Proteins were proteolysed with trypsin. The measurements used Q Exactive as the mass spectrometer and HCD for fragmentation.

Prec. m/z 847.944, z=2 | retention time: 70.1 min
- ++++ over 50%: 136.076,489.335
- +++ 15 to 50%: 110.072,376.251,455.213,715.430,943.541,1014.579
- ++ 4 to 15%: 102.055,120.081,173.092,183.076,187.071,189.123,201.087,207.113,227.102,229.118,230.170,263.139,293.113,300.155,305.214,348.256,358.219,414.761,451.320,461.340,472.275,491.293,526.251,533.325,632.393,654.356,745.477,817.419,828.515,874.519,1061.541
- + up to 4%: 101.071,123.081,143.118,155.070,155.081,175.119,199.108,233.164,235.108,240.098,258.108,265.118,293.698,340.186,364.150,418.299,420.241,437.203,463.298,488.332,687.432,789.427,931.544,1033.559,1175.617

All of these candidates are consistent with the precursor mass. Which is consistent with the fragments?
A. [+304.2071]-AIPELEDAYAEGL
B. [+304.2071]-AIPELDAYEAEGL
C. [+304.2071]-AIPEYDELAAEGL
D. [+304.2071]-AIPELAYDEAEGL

B, which is [+304.2071]-AIPELDAYEAEGL. Series b and y, matched ions: 5 for A, 7 for B, 4 for C and 5 for D.

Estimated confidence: 99%
Annotation: 102.055 [imm E], 136.076 [imm Y], 173.092 [int EA-CO], 183.076 [int EA-H2O], 187.071 [int DA], 189.123 [y2], 199.108 [int PE-CO], 201.087 [int EA], 207.113 [int AY-CO], 227.102 [int PE], 229.118 [int LD], 235.108 [int AY], 240.098 [int AEG-H2O], 258.108 [int AEG], 265.118 [int YE-CO], 293.113 [int YE], 300.155 [y3-H2O], 305.214 [intact tag], 340.186 [int IPE], 348.256 [a1], 364.150 [int AYE], 376.251 [b1], 455.213 [int PELD], 461.340 [a2], 489.335 [b2], 526.251 [int PELDA], 687.432 [a4], 715.430 [b4], 828.515 [b5], 943.541 [b6], 1014.579 [b7]